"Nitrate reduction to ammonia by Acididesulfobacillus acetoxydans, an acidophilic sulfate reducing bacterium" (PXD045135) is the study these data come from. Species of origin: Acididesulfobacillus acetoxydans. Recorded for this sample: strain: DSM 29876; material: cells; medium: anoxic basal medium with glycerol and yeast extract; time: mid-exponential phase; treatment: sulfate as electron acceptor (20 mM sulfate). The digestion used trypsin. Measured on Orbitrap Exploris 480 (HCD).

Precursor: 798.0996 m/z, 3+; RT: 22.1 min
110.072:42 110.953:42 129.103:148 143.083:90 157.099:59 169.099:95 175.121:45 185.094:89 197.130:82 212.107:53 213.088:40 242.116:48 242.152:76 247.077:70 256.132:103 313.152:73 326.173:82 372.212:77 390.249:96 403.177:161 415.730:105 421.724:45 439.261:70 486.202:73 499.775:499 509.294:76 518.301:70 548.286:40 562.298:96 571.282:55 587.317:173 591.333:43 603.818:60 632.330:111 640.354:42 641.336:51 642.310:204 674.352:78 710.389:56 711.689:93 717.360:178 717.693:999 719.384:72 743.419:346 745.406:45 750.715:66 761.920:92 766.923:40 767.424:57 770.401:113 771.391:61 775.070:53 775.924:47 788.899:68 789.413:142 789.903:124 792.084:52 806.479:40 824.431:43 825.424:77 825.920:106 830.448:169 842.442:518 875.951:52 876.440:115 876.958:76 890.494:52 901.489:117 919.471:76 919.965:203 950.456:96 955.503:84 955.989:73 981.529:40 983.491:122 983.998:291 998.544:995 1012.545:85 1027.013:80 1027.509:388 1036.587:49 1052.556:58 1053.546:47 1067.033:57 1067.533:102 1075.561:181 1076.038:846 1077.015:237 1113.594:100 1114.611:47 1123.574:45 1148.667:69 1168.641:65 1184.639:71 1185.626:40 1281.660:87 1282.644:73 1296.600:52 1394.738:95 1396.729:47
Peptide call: no reliable match